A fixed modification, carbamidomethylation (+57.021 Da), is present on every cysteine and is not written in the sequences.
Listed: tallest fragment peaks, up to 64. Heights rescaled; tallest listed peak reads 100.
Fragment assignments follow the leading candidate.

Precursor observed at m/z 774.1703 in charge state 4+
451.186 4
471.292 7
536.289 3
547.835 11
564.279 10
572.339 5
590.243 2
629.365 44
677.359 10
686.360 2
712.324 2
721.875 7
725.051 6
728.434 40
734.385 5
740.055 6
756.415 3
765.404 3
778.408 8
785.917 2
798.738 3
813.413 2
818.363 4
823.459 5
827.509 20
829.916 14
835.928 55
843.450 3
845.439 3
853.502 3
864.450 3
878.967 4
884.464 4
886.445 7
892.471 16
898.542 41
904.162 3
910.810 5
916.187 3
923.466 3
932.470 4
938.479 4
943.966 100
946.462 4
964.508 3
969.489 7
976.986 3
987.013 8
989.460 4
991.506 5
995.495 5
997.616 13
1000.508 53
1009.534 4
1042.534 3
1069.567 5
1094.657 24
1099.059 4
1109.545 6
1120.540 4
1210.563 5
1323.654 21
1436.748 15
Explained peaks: {"471.29": "y5", "572.34": "y6 +T", "629.37": "y7 +G", "728.43": "y8 +V", "827.51": "y9 +V", "898.54": "y10 +A", "997.62": "y11 +V", "1094.66": "y12 +P", "547.84": "y12^2", "964.51": "y19^2", "451.19": "b4", "564.28": "b5 +I", "677.36": "b6 +L", "778.41": "b7 +T", "1069.57": "b9 +YK", "829.92": "b14^2", "886.45": "b15^2 +L", "943.97": "b16^2 +D", "1000.51": "b17^2 +I", "923.47": "b8-H2O", "991.51": "b17-H2O^2", "590.24": "PESFE internal"}
Possible sequences:
1) TDPHILTYKPESFELDIPVAVVGTGLGPK - 99%
Formula: C143H225N33O43 | Calculated monoisotopic mass: 3092.6434 Da | Mass error: +2.8 ppm | Bonds covered: 17 of 28 | Precursor neutral mass: 3092.652 Da

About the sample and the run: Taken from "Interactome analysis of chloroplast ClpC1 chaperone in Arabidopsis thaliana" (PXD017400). Sample origin: Arabidopsis thaliana. Sample details: material: rosette leaf, StrepTactin affinity eluate. Protein digestion was performed with trypsin. The instrument used was Q Exactive.